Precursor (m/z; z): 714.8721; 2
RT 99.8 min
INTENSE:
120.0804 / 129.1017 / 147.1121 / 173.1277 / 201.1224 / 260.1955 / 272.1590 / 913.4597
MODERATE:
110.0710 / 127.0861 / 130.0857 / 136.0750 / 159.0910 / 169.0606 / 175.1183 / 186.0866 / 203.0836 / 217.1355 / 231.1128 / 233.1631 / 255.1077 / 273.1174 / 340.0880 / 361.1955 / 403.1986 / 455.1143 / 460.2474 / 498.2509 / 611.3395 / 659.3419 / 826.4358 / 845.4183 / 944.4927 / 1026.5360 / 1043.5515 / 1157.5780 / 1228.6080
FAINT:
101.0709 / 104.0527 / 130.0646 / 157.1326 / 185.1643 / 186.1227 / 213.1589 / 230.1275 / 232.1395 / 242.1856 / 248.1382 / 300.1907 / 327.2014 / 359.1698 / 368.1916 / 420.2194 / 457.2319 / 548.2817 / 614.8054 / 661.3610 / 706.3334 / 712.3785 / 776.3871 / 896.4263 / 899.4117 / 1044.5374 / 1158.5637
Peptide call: SLAMISNTLHWR (0.99)
Modifications: none
Formula: C63H101N19O17S
Mass error: -3.3 ppm
Bonds covered: 10 of 11
Observed mass: 1427.730 Da
Order taken from the database: S1-L2
Ion assignments:
175.1183,y1
361.1955,y2
498.2509,y3
611.3395,y4
712.3785,y5
826.4358,y6
913.4597,y7
457.2319,y7++
1026.5360,y8
1157.5780,y9
1228.6080,y10
614.8054,y10++
201.1224,b2
272.1590,b3
403.1986,b4
896.4263,y7-NH3
173.1277,a2
203.0836,internal AM
104.0527,immonium M
110.0710,immonium H
159.0910,immonium W

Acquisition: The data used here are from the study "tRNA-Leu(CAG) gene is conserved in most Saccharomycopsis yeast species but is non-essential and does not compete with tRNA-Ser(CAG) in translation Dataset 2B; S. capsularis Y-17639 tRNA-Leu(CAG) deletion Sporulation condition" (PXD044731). This one is from Saccharomycopsis capsularis. The sample: strain: NRRL Y-17639; genotype: tRNA-Leu(CAG) deletion; material: cells; treatment: sporulation condition; medium: YM agar; time: 24 days at 25 °C. Protease used: trypsin. Mass spectrometer Q Exactive, fragmentation HCD.